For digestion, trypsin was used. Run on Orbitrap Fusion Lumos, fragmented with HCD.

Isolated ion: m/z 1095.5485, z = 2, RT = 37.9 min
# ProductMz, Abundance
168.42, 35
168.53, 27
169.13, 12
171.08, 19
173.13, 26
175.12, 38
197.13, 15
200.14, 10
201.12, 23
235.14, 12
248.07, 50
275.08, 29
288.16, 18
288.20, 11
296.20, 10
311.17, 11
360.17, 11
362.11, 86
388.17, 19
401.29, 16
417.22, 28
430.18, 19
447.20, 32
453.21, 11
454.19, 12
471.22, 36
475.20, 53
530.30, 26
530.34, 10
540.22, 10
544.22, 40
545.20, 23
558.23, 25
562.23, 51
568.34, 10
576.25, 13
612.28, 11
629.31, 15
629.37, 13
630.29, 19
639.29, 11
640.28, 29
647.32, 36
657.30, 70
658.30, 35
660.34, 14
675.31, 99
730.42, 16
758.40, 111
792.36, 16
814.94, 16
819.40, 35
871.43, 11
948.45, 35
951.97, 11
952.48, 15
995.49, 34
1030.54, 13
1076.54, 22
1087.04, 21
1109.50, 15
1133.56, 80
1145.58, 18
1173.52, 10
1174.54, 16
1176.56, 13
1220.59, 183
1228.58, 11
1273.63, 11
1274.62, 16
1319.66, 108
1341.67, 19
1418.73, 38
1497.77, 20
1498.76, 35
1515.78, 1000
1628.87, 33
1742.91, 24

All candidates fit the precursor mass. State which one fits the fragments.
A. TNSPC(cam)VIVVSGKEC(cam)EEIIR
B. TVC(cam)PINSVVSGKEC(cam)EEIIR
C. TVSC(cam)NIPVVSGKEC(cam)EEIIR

Answer: C
The counts of b and y ions that match are 13 for A, 15 for B and 23 for C.

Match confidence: confident, 99%
Matched peaks:
  1515.78 y13
  1220.59 y10
  758.40 y13^2+
  1319.66 y11
  675.31 b6
  362.11 internal SC(cam)N
  1133.56 y9
  657.30 b6-H2O
  475.20 internal SC(cam)NI
  562.23 b5
  248.07 internal SC(cam)
  544.22 b5-H2O
  1418.73 y12
  175.12 y1
  647.32 a6
  948.45 y7
  1498.76 y13-NH3
  819.40 y6
  995.49 y17^2+
  1628.87 y14
  275.08 internal C(cam)N
  173.13 a2
  1742.91 y15
  545.20 b5-NH3
  201.12 b2
  1076.54 y8
  1087.04 precursor-NH3^2+
  1497.77 y13-H2O
  388.17 internal C(cam)NI
  430.18 b4-H2O
  288.16 b3
  814.94 y14^2+
  401.29 y3
  197.13 internal PV
  952.48 y16^2+ M+1
  660.34 y11^2+
  169.13 internal PV-CO
  871.43 b8
  288.20 y2
  951.97 y16^2+
  568.34 internal PVVSGK
  296.20 internal PVV